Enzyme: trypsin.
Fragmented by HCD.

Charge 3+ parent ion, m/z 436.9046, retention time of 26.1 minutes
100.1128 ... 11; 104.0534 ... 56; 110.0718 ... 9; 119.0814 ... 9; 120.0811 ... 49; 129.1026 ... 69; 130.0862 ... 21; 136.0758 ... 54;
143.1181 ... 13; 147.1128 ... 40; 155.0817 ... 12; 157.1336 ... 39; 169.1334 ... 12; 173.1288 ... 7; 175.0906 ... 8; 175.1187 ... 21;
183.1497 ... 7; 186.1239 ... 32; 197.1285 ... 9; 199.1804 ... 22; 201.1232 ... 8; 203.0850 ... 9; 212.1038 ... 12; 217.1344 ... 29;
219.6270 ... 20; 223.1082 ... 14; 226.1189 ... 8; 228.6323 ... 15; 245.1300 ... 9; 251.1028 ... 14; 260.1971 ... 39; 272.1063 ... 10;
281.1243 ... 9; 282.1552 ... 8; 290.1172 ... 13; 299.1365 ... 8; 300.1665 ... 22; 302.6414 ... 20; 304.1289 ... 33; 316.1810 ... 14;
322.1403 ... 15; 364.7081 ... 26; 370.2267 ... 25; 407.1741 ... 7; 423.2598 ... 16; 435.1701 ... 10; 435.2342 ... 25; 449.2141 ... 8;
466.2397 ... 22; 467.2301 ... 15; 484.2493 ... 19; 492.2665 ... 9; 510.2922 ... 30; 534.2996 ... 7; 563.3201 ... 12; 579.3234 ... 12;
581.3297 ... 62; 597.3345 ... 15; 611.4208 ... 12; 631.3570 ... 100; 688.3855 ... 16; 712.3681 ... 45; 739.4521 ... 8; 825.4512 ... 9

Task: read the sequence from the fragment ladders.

The precursor ion (m/z 436.9046, charge 3+) has a neutral mass of 1307.692 Da.

y ladder (C-terminus first), start = water + proton (19.018):
y1 147.1128: +128.0950 = K
y2 260.1971: +113.0843 = L/I
y3 423.2598: +163.0627 = Y
y4 510.2922: +87.0324 = S
y5 581.3297: +71.0375 = A
y6 712.3681: +131.0384 = M
y7 825.4512: +113.0831 = L/I
Last y ion to whole peptide (MH+): 483.25 = residues left unassigned

Reading the b ions from the N-terminus, with a proton (1.007) as the start:
b2 186.1239: +185.1166 = maybe G + K; order not shown
b3 300.1665: +114.0426 = N
b5 484.2493: +184.0828 = maybe P + S; order not shown
b6 597.3345: +113.0852 = L/I

What the steps support is [gap 185.1166]N[gap 184.0828]LMASYLK; they leave the rest open. Any L could be I.

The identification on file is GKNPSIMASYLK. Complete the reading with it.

185.1166 Da is GK, whose residues add up to 185.116.
184.0828 Da is PS, whose residues add up to 184.085.
The whole peptide comes to 1307.691 Da, against 1307.692 measured.

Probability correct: 99%
Annotated peaks:
y1-H2O: 129.1026
y5: 581.3297
Imm-M: 104.0534
Imm-Y: 136.0758
y6: 712.3681
y1: 147.1128
y2: 260.1971
internal ASY-H2O: 304.1289
b2: 186.1239
y4: 510.2922
b3: 300.1665
b5-H2O: 466.2397
y1-NH3: 130.0862
b5: 484.2493
y3: 423.2598
internal ASY: 322.1403
b6: 597.3345
internal MAS: 290.1172
b6-H2O: 579.3234
y5-H2O: 563.3201
internal MAS-H2O: 272.1063
y7: 825.4512
internal NPS-H2O: 281.1243
b3-H2O: 282.1552
internal NPS: 299.1365